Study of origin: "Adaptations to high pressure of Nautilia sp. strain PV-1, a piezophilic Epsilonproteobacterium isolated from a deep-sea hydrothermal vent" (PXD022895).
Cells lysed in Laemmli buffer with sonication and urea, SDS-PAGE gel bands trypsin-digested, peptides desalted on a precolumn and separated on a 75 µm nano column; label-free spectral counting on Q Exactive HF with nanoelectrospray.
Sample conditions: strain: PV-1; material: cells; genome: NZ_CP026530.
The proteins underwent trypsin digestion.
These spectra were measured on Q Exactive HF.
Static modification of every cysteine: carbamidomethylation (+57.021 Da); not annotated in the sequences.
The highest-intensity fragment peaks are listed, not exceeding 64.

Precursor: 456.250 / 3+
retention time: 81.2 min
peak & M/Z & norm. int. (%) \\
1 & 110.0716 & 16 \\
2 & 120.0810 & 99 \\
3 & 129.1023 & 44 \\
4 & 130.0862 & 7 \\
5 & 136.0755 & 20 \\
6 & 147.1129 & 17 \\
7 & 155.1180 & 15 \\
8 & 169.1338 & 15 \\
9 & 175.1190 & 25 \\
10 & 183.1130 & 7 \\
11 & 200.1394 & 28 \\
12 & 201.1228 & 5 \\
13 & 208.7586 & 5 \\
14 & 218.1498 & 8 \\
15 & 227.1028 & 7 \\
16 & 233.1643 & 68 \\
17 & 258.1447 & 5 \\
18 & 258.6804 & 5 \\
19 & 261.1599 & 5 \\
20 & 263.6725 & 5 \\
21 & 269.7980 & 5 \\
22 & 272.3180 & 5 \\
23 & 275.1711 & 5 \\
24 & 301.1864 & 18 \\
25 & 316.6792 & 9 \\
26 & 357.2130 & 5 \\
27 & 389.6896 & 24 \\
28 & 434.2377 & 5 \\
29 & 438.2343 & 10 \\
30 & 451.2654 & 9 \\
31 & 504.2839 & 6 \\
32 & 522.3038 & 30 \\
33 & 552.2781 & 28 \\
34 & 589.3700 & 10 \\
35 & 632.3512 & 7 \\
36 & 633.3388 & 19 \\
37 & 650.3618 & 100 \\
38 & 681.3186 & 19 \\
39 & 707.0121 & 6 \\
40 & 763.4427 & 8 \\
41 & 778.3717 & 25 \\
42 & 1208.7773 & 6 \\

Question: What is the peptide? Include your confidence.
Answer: IKVTFPENYGAK [0.99]

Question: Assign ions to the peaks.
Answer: 120.0810 F immonium, 129.1023 y1-H2O, 552.2781 y5, 200.1394 y2-H2O, 778.3717 y7, 389.6896 y7++, 136.0755 Y immonium, 681.3186 y6, 147.1129 y1, 438.2343 y4, 589.3700 b5, 218.1498 y2, 130.0862 y1-NH3, 258.1447 y3-NH3, 275.1711 y3, 201.1228 y2-NH3
Further peaks fit a co-eluting peptide: FLQAYLR [z=2] - 175.1190 y1, 261.1599 b2, 451.2654 y3, 522.3038 y4, 650.3618 y5, 763.4427 y6